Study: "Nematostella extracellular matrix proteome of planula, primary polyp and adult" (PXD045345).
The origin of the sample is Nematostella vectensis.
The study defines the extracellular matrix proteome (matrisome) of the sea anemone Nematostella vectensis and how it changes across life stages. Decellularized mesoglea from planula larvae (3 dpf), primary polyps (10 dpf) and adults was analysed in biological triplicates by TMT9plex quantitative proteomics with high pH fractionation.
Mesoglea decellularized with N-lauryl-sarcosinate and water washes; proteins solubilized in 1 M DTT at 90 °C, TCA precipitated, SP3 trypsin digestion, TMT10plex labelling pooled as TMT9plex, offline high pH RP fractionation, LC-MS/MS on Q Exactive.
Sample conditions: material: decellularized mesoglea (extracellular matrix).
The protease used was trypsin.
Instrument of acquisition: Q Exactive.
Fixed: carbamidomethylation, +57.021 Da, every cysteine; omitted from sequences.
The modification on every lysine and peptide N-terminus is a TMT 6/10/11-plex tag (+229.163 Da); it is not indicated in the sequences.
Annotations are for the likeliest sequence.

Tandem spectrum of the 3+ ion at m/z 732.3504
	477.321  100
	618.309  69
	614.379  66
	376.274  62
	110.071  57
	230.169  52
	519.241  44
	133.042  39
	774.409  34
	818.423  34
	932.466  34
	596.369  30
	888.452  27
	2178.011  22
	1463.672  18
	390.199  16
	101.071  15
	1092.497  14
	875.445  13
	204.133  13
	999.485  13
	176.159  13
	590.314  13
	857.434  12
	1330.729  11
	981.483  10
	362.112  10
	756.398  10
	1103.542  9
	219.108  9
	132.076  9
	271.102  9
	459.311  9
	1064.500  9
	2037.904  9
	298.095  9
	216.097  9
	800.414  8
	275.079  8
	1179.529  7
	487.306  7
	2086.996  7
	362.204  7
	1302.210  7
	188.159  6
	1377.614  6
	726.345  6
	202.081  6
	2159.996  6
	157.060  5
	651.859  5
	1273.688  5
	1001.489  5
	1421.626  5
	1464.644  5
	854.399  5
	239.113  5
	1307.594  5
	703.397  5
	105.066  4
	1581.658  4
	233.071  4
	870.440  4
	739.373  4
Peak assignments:
ion	m/z
y1 +K	376.274
y2 +T	477.321
y3 +H	614.379
y4 +C	774.409
y5 +N	888.452
y7 +SQ	1103.542
y10 +GGC	1377.614
y11 +S	1464.644
b1 +C	390.199
b2 +E	519.241
b3 +V	618.309
b5 +IS	818.423
b6 +G	875.445
b7 +G	932.466
b8 +C	1092.497
b9 +S	1179.529
b10 +Q	1307.594
b11 +N	1421.626
b12 +C	1581.658
y2-H2O	459.311
y3-H2O	596.369
y4-H2O	756.398
y5-H2O	870.440
y6-NH3	999.485
b5-H2O	800.414
b6-H2O	857.434
a1	362.204
a3	590.314
a8	1064.500
precursor-H2O+++	726.345
SGG internal	202.081
SQ internal	216.097
HT internal	239.113
NC internal	275.079
CH internal	298.095
SGGC internal	362.112
imm(Q)	101.071
imm(H)	110.071
imm(C(cam))	133.042
tag ion	230.169
Proposed sequence: CEVISGGCSQNCHTK
How sure: almost certain
Modified residues: only the fixed ones
Precursor mass error: -1.9 ppm
Share of listed intensity explained: 82%
Bonds covered: 14 of 14
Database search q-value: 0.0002
From protein: Uncharacterized protein (NEMVEDRAFT_v1g211071, A7SEL3)
Position in protein: 358-372
Observed mass: 2194.029 Da
Stretches of unproven order: none